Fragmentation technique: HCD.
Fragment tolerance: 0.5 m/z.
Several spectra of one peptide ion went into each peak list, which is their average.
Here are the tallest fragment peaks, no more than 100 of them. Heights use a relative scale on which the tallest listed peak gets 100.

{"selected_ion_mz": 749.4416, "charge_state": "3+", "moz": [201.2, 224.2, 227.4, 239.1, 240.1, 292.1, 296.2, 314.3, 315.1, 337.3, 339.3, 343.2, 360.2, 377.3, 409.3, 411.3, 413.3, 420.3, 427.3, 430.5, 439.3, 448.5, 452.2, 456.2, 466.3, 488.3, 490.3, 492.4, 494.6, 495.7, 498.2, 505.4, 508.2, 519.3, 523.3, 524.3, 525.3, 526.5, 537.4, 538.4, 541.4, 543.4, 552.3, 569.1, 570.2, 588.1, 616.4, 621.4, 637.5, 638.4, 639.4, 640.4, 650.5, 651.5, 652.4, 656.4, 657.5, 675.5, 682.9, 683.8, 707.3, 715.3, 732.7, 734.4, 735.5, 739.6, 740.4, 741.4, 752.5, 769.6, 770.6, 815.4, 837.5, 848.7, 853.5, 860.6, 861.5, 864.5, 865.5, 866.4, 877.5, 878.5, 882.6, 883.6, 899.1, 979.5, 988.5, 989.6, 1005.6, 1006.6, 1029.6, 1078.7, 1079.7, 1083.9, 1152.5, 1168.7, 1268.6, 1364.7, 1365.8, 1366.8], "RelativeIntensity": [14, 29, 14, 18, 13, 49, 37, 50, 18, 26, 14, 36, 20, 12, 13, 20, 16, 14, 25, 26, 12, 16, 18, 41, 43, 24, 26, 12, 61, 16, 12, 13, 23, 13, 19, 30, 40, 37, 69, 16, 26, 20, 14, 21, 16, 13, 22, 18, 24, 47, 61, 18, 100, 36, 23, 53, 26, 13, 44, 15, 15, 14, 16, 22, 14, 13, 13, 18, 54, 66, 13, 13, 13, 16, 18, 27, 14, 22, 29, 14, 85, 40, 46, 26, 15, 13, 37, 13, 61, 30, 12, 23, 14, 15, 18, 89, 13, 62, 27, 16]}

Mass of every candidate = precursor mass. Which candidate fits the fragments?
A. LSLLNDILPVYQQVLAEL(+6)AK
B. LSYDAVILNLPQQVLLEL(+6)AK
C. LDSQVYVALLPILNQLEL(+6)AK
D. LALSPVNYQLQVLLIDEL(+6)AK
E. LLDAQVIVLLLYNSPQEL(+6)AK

Answer A: LSLLNDILPVYQQVLAEL(+6)AK.

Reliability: 99%
Peak annotations: 201.2 b2, 296.2 b3-18, 314.3 b3, 337.3 y3, 427.3 b4, 439.3 y8^2, 466.3 y4, 519.3 y5-18, 523.3 b5-18, 537.4 y5, 538.4 y5+i, 541.4 b5, 621.4 b11^2, 638.4 b6-18, 650.5 y6, 651.5 y6+i, 656.4 b6, 657.5 b6+i, 682.9 y12^2, 739.6 y13^2, 769.6 b7, 770.6 b7+i, 853.5 y15^2, 860.6 y8-17, 861.5 y8-17+i, 864.5 b8-18, 865.5 b8-17, 866.4 b8-17+i, 877.5 y8, 878.5 y8+i, 882.6 b8, 883.6 b8+i, 979.5 b9, 1005.6 y9, 1006.6 y9+i, 1078.7 b10, 1079.7 b10+i, 1168.7 y10, 1364.7 y12, 1365.8 y12+i